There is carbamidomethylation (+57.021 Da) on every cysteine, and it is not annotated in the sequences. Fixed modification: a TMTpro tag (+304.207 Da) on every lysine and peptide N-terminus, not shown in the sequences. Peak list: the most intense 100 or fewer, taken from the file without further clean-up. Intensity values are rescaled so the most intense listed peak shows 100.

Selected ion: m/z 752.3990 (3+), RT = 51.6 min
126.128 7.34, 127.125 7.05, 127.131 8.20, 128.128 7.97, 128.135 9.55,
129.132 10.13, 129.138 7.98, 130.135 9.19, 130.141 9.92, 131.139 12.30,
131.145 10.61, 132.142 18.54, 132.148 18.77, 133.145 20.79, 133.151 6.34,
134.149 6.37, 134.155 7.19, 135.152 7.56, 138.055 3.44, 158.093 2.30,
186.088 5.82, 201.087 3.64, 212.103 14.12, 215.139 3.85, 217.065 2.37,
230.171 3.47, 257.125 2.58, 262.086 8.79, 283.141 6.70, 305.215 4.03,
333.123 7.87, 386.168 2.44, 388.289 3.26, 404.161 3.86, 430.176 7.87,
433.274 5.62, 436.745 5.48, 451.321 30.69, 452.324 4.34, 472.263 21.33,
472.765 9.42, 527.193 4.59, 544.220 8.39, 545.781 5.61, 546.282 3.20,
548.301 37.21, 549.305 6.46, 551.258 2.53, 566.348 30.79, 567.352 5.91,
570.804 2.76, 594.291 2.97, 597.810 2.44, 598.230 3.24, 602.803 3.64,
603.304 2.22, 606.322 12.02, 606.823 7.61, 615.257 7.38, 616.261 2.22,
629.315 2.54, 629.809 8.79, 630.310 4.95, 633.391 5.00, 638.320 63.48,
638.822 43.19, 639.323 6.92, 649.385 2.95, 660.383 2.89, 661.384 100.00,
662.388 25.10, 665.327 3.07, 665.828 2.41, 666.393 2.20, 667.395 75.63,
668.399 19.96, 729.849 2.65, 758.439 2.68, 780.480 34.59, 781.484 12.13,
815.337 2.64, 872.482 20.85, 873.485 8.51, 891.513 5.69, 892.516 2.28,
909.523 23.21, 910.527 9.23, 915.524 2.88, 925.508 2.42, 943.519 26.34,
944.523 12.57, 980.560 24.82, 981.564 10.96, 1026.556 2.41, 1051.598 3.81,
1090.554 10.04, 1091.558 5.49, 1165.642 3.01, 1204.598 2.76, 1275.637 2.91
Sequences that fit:
#1 QDLPNAM[+15.9949]NAAEITDK (confidence 0.99)
Mods: oxidation on M7; Molecular formula: C83[13C]14H161N21[15N]4O33S; Theoretical neutral mass: 2254.1760 Da; Explained intensity: 78%; Observed mass: 2254.175 Da; Order not fixed by the main ion series: none
Marked peaks:
tag reporter: 126.13
tag reporter: 127.13
tag reporter: 127.13
tag reporter: 128.13
tag reporter: 128.14
tag reporter: 129.13
tag reporter: 129.14
tag reporter: 130.14
tag reporter: 130.14
tag reporter: 131.14
tag reporter: 131.15
tag reporter: 132.14
tag reporter: 132.15
tag reporter: 133.15
tag reporter: 133.15
tag reporter: 134.15
tag reporter: 134.16
tag reporter: 135.15
int. NA-CO: 158.09
int. NA: 186.09
int. AE: 201.09
int. PN: 212.10
int. IT: 215.14
int. NAA: 257.13
int. M[+15.9949]N: 262.09
int. PNA: 283.14
whole tag: 305.22
int. NAM[+15.9949]: 333.12
int. NAAE: 386.17
int. AM[+15.9949]NA: 404.16
int. PNAM[+15.9949]: 430.18
b(1): 433.27
y(1): 451.32
y(1) 13C: 452.32
int. PNAM[+15.9949]N: 544.22
b(2): 548.30
b(2) 13C: 549.31
y(2): 566.35
y(2) 13C: 567.35
int. PNAM[+15.9949]NA: 615.26
int. PNAM[+15.9949]NA 13C: 616.26
a(3): 633.39
y(3)-H2O: 649.39
b(3): 661.38
b(3) 13C: 662.39
y(3): 667.40
y(3) 13C: 668.40
b(4): 758.44
y(4): 780.48
y(4) 13C: 781.48
b(5): 872.48
b(5) 13C: 873.49
y(5)-H2O: 891.51
y(5)-H2O 13C: 892.52
y(5): 909.52
y(5) 13C: 910.53
a(6): 915.52
b(6)-H2O: 925.51
b(6): 943.52
b(6) 13C: 944.52
y(6): 980.56
y(6) 13C: 981.56
b(7)-CH4SO: 1026.56
y(7): 1051.60
b(7): 1090.55
b(7) 13C: 1091.56
y(8): 1165.64
b(8): 1204.60
b(9): 1275.64

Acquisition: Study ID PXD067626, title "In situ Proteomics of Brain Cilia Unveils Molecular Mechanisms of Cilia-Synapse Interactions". Sample: Mus musculus. Conditions of this sample: extract: streptavidin-enriched biotinylated proteins; fraction: fraction 4. Protein cleavage by trypsin. Peptide fragmentation: HCD.